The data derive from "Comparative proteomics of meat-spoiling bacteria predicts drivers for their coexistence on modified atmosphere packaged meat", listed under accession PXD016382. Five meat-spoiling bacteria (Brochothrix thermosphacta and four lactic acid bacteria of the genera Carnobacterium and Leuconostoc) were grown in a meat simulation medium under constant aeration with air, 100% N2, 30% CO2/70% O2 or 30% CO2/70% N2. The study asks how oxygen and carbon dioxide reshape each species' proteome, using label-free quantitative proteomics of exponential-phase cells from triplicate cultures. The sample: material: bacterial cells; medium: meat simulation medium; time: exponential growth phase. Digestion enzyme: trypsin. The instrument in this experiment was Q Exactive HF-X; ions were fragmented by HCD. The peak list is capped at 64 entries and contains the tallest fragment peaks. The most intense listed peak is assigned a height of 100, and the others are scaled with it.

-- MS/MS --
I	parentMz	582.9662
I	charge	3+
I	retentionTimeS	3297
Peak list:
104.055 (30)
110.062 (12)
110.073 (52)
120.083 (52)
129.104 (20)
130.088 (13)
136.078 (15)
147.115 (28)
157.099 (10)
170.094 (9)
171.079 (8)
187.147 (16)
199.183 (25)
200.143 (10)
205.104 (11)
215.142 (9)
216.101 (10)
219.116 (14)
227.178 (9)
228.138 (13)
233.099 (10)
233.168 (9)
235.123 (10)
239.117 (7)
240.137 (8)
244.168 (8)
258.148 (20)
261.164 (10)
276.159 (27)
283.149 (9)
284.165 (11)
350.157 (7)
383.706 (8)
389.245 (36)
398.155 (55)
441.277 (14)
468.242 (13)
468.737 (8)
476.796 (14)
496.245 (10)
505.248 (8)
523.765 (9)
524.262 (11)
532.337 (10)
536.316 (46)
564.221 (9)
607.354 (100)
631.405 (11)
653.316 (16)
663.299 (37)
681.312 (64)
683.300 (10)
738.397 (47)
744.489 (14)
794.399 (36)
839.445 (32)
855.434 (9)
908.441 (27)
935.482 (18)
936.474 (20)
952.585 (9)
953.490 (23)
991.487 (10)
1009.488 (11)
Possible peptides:
1. MEHPSVLNTMAFLEK - 99%
Molecular formula: C77H123N19O23S2
Precursor mass error: +16.4 ppm
Explained intensity: 76%
Measured neutral mass: 1745.877 Da
Residues whose order the peaks leave open: M1-H3, P4-V6
Assignments: y1 at 147.12 | y2 at 276.16 | y3 at 389.25 | y4 at 536.32 | y5 at 607.35 | y6 at 738.40 | y7 at 839.45 | y8 at 953.49 | b3 at 398.16 | b6 at 681.31 | b7 at 794.40 | b8 at 908.44 | b9 at 1009.49 | b9²⁺ at 505.25 | y1-H2O at 129.10 | y1-NH3 at 130.09 | y2-H2O at 258.15 | y8-H2O at 935.48 | y8-H2O²⁺ at 468.24 | y8-NH3²⁺ at 468.74 | b6-H2O at 663.30 | b9-H2O at 991.49 | b9-H2O²⁺ at 496.25 | a2 at 233.10 | a6 at 653.32 | LN-CO internal at 200.14 | NT internal at 216.10 | AF internal at 219.12 | LN internal at 228.14 | FL-CO internal at 233.17 | HP internal at 235.12 | FL internal at 261.16 | PSV internal at 284.17 | MAF internal at 350.16 | immonium M at 104.06 | immonium H at 110.07 | immonium F at 120.08